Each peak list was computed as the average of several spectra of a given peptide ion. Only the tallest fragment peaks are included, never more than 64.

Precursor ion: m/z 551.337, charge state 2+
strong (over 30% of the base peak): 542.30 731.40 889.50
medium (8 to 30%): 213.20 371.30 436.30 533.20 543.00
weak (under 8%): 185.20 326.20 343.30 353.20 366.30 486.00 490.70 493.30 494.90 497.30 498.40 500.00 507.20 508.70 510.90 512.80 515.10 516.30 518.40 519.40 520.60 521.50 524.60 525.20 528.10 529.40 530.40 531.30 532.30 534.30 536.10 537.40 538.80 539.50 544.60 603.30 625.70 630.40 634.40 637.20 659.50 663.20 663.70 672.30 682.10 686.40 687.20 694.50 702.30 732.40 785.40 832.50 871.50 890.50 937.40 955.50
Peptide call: LVGTPGFIAVK [99%]
Modified residues: none
Formula: C53H88N12O13
Calculated mass: 1100.6594 Da
Intensity explained: 69%
Bonds covered: 6 of 10
Source protein: Protein kinase gsk31 (gsk31, Q9URT9)
Position in protein: 44-54
Order taken from the database: L1-V2, F7-I8, A9-K11
Interpreted peaks: 185.20 = a2 | 213.20 = b2 | 343.30 = a4 | 353.20 = b4-H2O | 371.30 = b4 | 436.30 = y9-H2O++ | 525.20 = b6 | 542.30 = parent-H2O++ | 634.40 = y6 | 731.40 = y7 | 732.40 = y7 isotope | 785.40 = b8 | 832.50 = y8 | 871.50 = y9-H2O | 889.50 = y9 | 890.50 = y9 isotope

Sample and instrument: The sample derives from Schizosaccharomyces pombe. Which fragmentation method? CID. The fragment scans are low resolution (about ±0.5 m/z).